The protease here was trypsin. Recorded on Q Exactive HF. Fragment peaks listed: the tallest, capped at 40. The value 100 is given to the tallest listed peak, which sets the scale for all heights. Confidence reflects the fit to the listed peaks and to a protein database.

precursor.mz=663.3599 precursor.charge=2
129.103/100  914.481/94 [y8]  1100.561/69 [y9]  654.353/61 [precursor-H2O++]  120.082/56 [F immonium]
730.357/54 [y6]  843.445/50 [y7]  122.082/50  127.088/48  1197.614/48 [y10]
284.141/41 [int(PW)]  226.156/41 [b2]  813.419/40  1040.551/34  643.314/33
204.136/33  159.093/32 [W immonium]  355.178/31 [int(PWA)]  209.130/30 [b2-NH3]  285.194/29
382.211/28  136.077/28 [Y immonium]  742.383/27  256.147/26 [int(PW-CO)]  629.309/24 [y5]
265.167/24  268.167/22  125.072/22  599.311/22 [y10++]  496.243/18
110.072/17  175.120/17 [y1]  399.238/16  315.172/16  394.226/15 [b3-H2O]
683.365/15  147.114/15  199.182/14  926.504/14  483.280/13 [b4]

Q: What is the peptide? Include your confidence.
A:
1. KPWALTFSYGR (secure)

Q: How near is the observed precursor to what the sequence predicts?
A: The calculated value is m/z 663.3537, and the resulting error is +9.4 ppm.

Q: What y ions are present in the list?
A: y1, y5, y6, y7, y8, y9 and y10.

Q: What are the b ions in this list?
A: b2 and b4.

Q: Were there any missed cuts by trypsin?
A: None present.